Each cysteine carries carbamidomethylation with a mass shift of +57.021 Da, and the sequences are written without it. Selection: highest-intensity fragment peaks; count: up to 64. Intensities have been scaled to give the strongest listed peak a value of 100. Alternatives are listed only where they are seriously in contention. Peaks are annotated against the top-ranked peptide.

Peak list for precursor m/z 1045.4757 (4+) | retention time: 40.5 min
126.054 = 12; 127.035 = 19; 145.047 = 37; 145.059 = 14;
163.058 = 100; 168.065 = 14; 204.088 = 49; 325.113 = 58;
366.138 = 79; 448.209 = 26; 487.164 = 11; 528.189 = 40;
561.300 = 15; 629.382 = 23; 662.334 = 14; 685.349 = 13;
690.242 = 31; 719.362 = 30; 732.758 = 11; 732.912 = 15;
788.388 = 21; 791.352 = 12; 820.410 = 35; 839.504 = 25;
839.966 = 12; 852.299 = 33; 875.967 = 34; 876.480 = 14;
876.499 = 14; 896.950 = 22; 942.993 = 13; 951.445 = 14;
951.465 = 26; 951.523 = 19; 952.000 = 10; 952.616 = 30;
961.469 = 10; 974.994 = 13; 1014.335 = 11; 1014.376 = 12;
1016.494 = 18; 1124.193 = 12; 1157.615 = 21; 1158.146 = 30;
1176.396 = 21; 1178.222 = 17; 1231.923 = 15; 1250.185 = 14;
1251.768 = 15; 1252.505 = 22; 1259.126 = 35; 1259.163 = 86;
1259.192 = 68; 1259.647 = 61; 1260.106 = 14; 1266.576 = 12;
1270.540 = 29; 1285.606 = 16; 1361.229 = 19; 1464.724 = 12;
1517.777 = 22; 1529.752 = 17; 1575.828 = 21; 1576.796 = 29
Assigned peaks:
| m/z | ion |
|---|---|
| 168.07 | ox HexNAc-2H2O |
| 204.09 | ox HexNAc |
| 366.14 | ox HexHexNAc |
| 448.21 | y4 |
| 528.19 | ox Hex2HexNAc |
| 561.30 | y5 |
| 629.38 | b5 |
| 662.33 | y6 |
| 719.36 | y7 |
| 820.41 | y8 |
| 839.50 | b7 |
| 952.62 | b8 |
| 961.47 | Y3+++ |
| 1157.62 | Y0++ |
| 1251.77 | b10 |
| 1259.16 | Y1++ |
| 1259.65 | Y1++ isotope |
Call: RPYIVPILWLN[Glycan:HexNAc2Hex9]ETGTIGDEK
Est. probability: 90%
Calculated mass: 4177.8710 Da
Intensity explained: 35%
Bonds covered: 9 of 19
Organism: Mus musculus
Order not shown by the fragments: R1-V5, P6-I7, W9-L10, N11-E12, G17-K20

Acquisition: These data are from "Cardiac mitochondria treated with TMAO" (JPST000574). The sample analysed here came from Mus musculus. Proteins were subjected to digestion with trypsin. Acquisition instrument: TripleTOF 5600.